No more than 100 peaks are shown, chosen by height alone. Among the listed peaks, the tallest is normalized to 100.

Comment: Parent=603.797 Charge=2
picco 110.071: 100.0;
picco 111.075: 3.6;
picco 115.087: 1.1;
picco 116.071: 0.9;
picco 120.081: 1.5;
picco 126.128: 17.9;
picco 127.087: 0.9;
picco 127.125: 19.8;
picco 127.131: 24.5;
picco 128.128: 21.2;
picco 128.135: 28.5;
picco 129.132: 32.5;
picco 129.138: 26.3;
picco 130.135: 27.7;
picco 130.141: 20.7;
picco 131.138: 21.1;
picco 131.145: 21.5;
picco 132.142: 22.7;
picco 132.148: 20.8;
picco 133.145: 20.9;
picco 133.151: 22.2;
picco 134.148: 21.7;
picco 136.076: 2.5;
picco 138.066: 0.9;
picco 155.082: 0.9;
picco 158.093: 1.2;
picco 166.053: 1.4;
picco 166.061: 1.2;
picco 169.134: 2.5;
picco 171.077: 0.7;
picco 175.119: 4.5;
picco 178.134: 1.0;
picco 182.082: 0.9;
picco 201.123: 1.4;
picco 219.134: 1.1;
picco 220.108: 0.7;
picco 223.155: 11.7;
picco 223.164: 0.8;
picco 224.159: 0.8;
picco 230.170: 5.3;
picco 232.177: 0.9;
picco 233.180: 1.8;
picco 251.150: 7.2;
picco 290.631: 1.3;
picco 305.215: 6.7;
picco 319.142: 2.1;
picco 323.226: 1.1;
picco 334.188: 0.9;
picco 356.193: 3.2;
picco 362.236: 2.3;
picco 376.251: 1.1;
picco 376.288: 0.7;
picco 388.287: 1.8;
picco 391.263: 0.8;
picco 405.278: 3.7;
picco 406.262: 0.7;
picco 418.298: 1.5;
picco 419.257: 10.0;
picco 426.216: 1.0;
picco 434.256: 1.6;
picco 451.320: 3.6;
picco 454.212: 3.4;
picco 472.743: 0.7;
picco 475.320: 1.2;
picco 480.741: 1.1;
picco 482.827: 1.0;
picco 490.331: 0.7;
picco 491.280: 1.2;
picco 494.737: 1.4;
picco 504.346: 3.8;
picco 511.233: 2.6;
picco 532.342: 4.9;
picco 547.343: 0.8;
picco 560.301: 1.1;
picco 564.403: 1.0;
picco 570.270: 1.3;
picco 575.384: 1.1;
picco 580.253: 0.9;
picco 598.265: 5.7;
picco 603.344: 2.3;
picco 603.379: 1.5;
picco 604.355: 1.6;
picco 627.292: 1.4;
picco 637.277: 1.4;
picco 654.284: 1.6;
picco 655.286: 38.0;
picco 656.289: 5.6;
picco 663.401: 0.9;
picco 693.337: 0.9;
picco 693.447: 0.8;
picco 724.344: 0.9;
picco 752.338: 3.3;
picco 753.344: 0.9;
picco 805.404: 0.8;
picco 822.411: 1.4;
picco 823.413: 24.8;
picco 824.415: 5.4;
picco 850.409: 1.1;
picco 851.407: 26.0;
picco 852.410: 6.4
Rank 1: [+304.2071]-C[+45.9877]GSGPVHIS (99%)
Modifications: a TMTpro tag on the N-terminus and methylthio (MMTS) blocking on C1
Formula: C44[13C]7H84N12[15N]2O15S2
Calculated mass: 1205.5858 Da
Cleavages seen: 7 of 8
Protein match: Nucleophosmin (NPM1, P06748)
Residues: 104-112
Taxon: Homo sapiens
Neutral mass: 1205.579 Da
Marked peaks: 110.071 (H immonium) | 111.075 (H immonium iso1) | 126.128 (reporter ion) | 127.087 (internal GP-CO) | 127.125 (reporter ion) | 127.131 (reporter ion) | 128.128 (reporter ion) | 128.135 (reporter ion) | 129.132 (reporter ion) | 129.138 (reporter ion) | 130.135 (reporter ion) | 130.141 (reporter ion) | 131.138 (reporter ion) | 131.145 (reporter ion) | 132.142 (reporter ion) | 132.148 (reporter ion) | 133.145 (reporter ion) | 133.151 (reporter ion) | 134.148 (reporter ion) | 155.082 (internal GP) | 201.123 (y2-H2O) | 219.134 (y2) | 223.155 (internal HI-CO) | 224.159 (internal HI-CO iso1) | 251.150 (internal HI) | 305.215 (tag ion) | 334.188 (internal PVH) | 356.193 (y3) | 426.216 (a1) | 454.212 (b1) | 494.737 (b7++) | 511.233 (b2) | 570.270 (a3) | 580.253 (b3-H2O) | 598.265 (b3) | 627.292 (a4) | 637.277 (b4-H2O) | 655.286 (b4) | 656.289 (b4 iso1) | 724.344 (a5) | 752.338 (b5) | 753.344 (b5 iso1) | 823.413 (a6) | 824.415 (a6 iso1) | 851.407 (b6) | 852.410 (b6 iso1)

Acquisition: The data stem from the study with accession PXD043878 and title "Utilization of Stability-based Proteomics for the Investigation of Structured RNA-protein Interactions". Sample origin: Homo sapiens. The sample: strain: LNCaP; material: nuclear lysate. The digestion used trypsin. The instrument was Orbitrap Exploris 480, and the fragmentation method was HCD.